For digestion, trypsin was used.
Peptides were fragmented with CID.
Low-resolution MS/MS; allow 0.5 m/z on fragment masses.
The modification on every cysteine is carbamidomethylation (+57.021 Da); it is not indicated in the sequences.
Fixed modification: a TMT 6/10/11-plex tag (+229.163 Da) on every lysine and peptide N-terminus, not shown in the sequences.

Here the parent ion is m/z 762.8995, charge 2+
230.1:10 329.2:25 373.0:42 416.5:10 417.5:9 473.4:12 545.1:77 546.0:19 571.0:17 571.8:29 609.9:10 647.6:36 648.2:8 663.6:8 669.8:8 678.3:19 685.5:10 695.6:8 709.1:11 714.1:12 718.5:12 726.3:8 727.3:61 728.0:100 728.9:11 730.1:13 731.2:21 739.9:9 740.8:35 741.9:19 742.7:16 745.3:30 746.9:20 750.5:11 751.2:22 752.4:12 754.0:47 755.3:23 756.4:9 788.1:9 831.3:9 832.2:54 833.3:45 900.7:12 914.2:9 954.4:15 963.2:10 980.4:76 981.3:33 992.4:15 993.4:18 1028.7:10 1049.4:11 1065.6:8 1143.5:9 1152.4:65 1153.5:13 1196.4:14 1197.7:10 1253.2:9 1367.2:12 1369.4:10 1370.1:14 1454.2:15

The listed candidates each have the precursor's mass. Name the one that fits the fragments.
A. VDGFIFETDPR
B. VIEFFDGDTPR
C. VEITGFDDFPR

Pick B, VIEFFDGDTPR. The counts of b and y ions that match are 4 for A, 10 for B and 5 for C.

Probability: 98%
Peak annotations:
mz,ion
329.2,b1
373.0,y3
545.1,y5
546.0,y5 M+1
571.0,b3
718.5,b4
754.0,precursor-H2O++
954.4,y8
980.4,b6
981.3,b6 M+1
1152.4,b8
1153.5,b8 M+1
1196.4,y10